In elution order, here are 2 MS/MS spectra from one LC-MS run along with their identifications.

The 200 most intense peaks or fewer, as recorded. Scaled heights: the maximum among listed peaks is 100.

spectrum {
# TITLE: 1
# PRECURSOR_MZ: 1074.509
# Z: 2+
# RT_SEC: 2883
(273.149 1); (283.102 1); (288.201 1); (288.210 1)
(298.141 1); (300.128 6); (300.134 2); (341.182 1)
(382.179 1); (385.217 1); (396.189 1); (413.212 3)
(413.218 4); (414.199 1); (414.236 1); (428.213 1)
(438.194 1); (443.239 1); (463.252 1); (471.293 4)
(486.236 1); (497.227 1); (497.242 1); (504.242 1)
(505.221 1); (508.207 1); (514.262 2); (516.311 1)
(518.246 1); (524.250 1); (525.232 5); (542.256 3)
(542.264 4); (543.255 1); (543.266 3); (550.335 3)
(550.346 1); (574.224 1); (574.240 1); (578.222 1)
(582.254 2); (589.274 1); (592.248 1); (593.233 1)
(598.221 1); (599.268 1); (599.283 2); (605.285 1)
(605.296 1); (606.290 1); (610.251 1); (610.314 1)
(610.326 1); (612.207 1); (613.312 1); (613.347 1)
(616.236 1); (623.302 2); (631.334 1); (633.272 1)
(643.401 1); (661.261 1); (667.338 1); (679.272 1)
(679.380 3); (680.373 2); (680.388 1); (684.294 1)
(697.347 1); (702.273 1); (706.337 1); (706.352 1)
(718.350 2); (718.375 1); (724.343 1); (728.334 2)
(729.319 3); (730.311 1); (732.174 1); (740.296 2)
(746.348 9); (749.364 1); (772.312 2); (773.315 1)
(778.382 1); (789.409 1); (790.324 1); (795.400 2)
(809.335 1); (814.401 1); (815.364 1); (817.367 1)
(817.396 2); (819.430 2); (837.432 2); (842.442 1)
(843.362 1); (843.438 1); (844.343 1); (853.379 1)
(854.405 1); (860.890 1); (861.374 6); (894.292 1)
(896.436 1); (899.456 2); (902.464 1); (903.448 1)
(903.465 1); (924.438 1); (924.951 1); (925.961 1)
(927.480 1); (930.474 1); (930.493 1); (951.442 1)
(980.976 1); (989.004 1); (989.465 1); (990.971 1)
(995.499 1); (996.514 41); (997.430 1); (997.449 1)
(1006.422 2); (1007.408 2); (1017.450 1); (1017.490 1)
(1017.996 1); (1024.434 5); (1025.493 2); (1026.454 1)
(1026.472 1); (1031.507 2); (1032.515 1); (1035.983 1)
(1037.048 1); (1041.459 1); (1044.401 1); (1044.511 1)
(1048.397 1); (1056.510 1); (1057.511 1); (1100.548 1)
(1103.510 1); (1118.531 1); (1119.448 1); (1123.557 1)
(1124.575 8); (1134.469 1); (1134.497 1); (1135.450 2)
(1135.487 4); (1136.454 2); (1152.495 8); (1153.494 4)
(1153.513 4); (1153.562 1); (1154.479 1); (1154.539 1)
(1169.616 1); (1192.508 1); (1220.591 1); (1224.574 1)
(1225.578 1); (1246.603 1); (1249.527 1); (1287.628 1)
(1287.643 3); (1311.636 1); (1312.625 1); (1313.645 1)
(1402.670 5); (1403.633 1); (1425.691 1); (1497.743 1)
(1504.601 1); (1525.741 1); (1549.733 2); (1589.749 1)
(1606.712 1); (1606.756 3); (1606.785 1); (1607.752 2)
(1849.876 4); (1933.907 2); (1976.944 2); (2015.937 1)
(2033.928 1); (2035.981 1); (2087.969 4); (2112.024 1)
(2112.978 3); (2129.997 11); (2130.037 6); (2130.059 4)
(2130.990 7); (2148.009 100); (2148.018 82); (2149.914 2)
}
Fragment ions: 288.201 y2 +LR | 550.335 y4 +YV | 679.380 y5 +E | 842.442 y6 +Y | 899.456 y7 +G | 996.514 y8 +P | 1124.575 y9 +Q | 1287.643 y10 +Y | 1402.670 y11 +D | 1549.733 y12 +F | 1606.756 y13 +G | 1976.944 y16 +QIE | 1017.490 y17^2 +G | 300.128 b3 +NGQ | 413.212 b4 +I | 542.256 b5 +E | 599.283 b6 +G | 746.348 b7 +F | 861.374 b8 +D | 1024.434 b9 +Y | 1152.495 b10 +Q | 1589.749 y13-17 | 2015.937 y17-18 | 283.102 b3-17 | 396.189 b4-17 | 524.250 b5-18 | 525.232 b5-17 | 582.254 b6-17 | 728.334 b7-18 | 729.319 b7-17 | 843.362 b8-18 | 844.343 b8-17 | 1006.422 b9-18 | 1007.408 b9-17 | 1134.497 b10-18 | 1135.487 b10-17 | 385.217 a4 | 514.262 a5 | 718.350 a7 | 2148.009 prec | 428.213 internal GQIE | 610.251 internal PGYEY | 543.255 b5+i | 680.388 y5+i | 1017.996 y17^2+i | 1153.494 b10+i | 1607.752 y13+i
Top candidate: NGQIEGFDYQPGYEYVLR [99%]
Share of listed intensity explained: 50% | Taxon: Chryseobacterium nematophagum | Measured neutral mass: 2147.003 Da | Order not shown by the fragments: Y15-V16, L17-R18

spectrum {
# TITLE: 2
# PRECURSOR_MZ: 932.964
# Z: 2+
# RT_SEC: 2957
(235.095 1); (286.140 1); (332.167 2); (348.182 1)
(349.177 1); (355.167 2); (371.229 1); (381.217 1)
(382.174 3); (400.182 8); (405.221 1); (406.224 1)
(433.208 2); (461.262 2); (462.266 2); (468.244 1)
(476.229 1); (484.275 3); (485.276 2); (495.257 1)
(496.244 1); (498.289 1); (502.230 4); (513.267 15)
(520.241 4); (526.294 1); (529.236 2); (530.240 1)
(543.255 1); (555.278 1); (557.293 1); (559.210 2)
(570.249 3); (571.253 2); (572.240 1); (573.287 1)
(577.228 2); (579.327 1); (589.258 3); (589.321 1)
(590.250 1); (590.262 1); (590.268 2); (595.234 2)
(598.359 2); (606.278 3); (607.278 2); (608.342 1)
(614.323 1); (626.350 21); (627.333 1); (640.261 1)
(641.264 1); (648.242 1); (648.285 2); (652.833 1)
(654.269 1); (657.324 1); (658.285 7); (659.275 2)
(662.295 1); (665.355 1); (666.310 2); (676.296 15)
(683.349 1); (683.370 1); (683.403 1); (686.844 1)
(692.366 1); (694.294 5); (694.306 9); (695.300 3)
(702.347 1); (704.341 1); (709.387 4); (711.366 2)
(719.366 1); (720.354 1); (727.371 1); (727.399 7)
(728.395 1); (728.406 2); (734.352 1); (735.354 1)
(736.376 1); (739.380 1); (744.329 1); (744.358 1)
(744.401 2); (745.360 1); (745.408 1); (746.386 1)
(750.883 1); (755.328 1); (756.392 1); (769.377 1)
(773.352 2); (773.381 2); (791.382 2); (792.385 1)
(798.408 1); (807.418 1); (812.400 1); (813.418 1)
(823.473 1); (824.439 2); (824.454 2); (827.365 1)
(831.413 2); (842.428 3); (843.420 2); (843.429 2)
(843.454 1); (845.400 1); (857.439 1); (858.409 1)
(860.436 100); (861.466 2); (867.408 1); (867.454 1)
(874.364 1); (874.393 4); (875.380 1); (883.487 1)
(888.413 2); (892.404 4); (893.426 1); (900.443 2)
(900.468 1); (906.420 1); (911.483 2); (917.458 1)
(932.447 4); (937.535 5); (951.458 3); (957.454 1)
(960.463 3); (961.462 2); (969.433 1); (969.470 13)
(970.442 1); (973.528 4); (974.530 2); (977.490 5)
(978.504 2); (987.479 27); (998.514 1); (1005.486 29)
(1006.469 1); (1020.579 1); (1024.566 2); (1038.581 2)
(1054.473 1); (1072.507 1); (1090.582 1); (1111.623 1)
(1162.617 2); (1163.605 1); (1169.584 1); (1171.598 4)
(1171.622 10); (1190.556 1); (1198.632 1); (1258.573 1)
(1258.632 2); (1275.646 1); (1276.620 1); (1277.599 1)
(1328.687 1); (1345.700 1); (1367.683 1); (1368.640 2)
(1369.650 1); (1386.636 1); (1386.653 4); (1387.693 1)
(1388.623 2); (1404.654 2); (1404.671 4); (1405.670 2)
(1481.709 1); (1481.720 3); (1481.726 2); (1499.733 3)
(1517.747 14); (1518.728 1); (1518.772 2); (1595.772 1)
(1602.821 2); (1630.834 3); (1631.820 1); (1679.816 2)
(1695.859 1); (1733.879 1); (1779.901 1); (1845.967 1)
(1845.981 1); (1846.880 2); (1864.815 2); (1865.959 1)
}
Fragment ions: 235.095 y2 +TD | 348.182 y3 +I | 461.262 y4 +L | 589.321 y5 +Q | 860.436 y8 +PSS | 973.528 y9 +I | 1171.622 y11 +PT | 1345.700 y13 +SS | 286.140 b3 +VDA | 433.208 b4 +F | 520.241 b5 +S | 694.306 b7 +SS | 892.404 b9 +PT | 1005.486 b10 +I | 1276.620 b13 +PSS | 1404.671 b14 +Q | 1517.747 b15 +L | 1630.834 b16 +I | 842.428 y8-18 | 843.420 y8-17 | 502.230 b5-18 | 589.258 b6-18 | 676.296 b7-18 | 773.352 b8-18 | 874.393 b9-18 | 987.479 b10-18 | 1386.653 b14-18 | 1499.733 b15-18 | 666.310 a7 | 977.490 a10 | 400.182 internal PSSQ | 513.267 internal PSSQL | 626.350 internal PSSQLI | 590.262 b6-18+i | 843.429 y8-18+i | 974.530 y9+i | 1405.670 b14+i
Top candidate: VDAFSSSPTIPSSQLITD [99%]
Share of listed intensity explained: 56% | Taxon: Chryseobacterium nematophagum | Measured neutral mass: 1863.913 Da | Order not shown by the fragments: V1-A3, P8-T9, P11-S13, T17-D18

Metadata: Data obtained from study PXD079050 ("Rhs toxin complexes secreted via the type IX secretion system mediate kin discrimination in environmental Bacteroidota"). Origin (species): Chryseobacterium nematophagum. Sample details: material: culture supernatant (secreted proteins); genotype: wild type; time: overnight culture; extract: TCA precipitation. Digestion was done with trypsin. Spectrometer: timsTOF HT.